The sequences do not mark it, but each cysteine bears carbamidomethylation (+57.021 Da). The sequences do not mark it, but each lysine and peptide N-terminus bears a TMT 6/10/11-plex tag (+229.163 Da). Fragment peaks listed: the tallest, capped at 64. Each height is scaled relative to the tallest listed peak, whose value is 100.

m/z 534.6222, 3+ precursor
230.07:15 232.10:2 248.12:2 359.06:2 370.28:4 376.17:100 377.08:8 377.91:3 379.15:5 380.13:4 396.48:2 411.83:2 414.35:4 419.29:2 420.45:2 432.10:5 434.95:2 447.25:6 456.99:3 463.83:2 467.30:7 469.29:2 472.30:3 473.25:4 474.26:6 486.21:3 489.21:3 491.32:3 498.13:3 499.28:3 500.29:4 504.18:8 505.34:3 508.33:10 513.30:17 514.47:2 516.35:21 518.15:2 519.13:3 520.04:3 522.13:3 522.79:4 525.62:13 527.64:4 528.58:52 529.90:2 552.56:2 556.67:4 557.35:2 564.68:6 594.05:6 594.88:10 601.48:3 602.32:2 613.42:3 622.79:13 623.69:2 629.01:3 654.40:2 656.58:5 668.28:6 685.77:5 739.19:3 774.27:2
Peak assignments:
232.10	y2+
474.26	y4+
528.58	precursor-H2O+++
Match: VPELATCQELGR
Est. probability: 0.90
Modified residues: only the fixed ones | Elemental formula: C65[13C]4H117N18[15N]O22S | Share of listed intensity explained: 13% | Bonds covered: 2 of 11 | Protein: Spectrin beta chain (Sptbn4, E9PX29) | Protein positions: 1991-2002 | Protein's organism: Mus musculus | Neutral mass: 1600.845 Da

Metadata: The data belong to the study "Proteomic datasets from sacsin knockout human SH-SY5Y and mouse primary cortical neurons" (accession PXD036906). Taxon: Mus musculus. The sample was digested using trypsin. Peptides were fragmented with CID. Fragment m/z values are accurate only to about 0.5.